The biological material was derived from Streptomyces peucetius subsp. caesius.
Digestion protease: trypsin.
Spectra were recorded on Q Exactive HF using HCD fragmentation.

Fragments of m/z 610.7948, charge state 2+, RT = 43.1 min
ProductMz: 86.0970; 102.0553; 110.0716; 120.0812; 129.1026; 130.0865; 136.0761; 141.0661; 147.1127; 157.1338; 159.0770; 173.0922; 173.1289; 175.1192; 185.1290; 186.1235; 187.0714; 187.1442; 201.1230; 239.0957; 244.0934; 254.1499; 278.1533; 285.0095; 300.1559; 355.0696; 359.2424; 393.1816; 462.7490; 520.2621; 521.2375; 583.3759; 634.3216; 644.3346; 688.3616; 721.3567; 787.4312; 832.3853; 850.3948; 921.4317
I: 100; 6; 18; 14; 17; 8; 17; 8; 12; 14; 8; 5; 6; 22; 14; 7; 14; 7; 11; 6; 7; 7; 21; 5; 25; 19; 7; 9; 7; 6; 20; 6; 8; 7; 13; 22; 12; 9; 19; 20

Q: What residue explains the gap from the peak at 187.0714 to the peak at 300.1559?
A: The gap amounts to 113.0845; the matching residue is leucine or isoleucine (L/I) at residue mass 113.0841.

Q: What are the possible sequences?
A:
- ADLAESLGADMK (high)

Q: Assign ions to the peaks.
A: 86.10: immonium L/I | 300.16: b3 | 721.36: y7 | 278.15: y2 | 921.43: y9 | 521.24: y5 | 850.39: y8 | 129.10: y1-H2O | 157.13: internal-LA-CO | 187.07: b2 | 185.13: internal-LA | 147.11: y1 | 201.12: internal-SL | 832.39: y8-H2O | 393.18: y3 | 634.32: y6 | 159.08: a2 | 130.09: y1-NH3 | 244.09: internal-GAD | 102.06: immonium E | 173.13: internal-SL-CO

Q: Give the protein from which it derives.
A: ABC transporter substrate-binding protein (OGH68_12665, A0ABY6IHL3), residues 182 to 193.

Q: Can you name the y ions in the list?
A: y1, y2, y3, y5, y6, y7, y8 and y9.

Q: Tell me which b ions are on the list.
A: b2 and b3.